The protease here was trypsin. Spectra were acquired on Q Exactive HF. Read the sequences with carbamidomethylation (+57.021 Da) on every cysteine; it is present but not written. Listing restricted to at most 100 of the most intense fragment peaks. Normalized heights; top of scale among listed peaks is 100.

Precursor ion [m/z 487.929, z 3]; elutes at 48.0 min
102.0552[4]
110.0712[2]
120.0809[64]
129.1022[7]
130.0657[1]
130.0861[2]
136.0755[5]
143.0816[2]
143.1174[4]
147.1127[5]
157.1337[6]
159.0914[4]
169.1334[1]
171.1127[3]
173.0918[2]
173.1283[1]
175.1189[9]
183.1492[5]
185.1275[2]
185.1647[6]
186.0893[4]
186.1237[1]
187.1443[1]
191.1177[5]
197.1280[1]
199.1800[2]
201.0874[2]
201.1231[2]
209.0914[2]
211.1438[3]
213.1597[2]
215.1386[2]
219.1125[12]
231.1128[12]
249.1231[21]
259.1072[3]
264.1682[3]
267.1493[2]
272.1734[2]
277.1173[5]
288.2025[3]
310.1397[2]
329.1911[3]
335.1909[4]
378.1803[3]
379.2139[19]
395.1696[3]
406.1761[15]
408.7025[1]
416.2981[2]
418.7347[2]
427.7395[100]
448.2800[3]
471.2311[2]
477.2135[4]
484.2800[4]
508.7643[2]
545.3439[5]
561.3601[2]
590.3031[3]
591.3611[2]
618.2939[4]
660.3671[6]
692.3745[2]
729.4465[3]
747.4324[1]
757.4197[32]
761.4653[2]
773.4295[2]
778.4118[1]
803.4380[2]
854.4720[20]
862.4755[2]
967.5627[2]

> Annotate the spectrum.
{"y1": 175.1189, "y2": 288.2025, "y3": 416.2981, "y4": 545.3439, "y5": 660.3671, "y6": 757.4197, "y6^2+": 379.2139, "y7": 854.4720, "y7^2+": 427.7395, "y8": 967.5627, "y8^2+": 484.2800, "b2": 277.1173, "y4-18^2+": 264.1682, "y7-18^2+": 418.7347, "b2-18": 259.1072, "b3-18": 406.1761, "b4-18": 477.2135, "b5-18": 590.3031, "a1": 102.0552, "a2": 249.1231, "AL-28 internal": 157.1337, "LP-28 internal": 183.1492, "AL internal": 185.1275, "FA-28 internal": 191.1177, "LP internal": 211.1438, "FA internal": 219.1125, "PPD internal": 310.1397, "F immonium": 120.0809}

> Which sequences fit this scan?
EFFALPPDEKLR
Confidence in the match: 99%

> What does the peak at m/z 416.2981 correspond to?
m/z 416.2981 = y3; the last 3 residues (KLR), charge 1+.